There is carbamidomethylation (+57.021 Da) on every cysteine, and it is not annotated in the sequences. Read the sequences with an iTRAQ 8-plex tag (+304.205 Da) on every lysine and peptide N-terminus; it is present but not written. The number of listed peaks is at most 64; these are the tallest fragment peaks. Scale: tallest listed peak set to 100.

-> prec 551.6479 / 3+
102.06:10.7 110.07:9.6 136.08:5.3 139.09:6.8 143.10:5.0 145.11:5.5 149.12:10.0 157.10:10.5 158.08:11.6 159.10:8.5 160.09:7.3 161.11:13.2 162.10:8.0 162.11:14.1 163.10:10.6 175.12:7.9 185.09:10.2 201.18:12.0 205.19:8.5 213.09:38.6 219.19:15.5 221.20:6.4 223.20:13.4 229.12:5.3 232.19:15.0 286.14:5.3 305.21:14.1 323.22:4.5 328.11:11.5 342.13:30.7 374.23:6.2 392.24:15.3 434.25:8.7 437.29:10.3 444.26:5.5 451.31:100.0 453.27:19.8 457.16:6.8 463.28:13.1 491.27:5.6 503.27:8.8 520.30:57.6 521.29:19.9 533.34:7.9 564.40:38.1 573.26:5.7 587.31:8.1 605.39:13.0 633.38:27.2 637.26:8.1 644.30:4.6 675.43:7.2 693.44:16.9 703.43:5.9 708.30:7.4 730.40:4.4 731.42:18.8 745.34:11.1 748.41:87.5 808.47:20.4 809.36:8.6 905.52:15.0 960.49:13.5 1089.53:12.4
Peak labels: y1 +K 451.31, y2 +L 564.40, y3 +E 693.44, y4 +D 808.47, y5 +P 905.52, y5 2+ 453.27, b1 +S 392.24, b2 +A 463.28, b3 +G 520.30, b4 +I 633.38, b5 +D 748.41, b7 +PD 960.49, b8 +E 1089.53, y3-H2O 675.43, y5-H2O 2+ 444.26, y8-NH3 2+ 587.31, b5-H2O 730.40, a4 605.39, internal-DP-CO 185.09, internal-DP 213.09, internal-ID 229.12, internal-GID 286.14, internal-DPD 328.11, internal-PDE 342.13, internal-DPDE 457.16, imm E 102.06, whole tag 305.21
Likeliest peptide: SAGIDPDELK - 99%
Molecular formula: C58[13C]14H121N17[15N]2O24 | Theoretical neutral mass: 1651.9242 Da | Share of listed intensity explained: 64% | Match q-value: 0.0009 | From protein: Calcium load-activated calcium channel (PTTT1_LOCUS31223, A0A8J9X3X5) | Position in protein: 216-225 | Species: Phaeodactylum tricornutum | Measured neutral mass: 1651.922 Da

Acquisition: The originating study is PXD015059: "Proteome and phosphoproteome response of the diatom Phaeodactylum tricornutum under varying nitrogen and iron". The sample comes from Phaeodactylum tricornutum. The sample: material: cells. Digestion: trypsin. Recorded on LTQ Orbitrap Velos.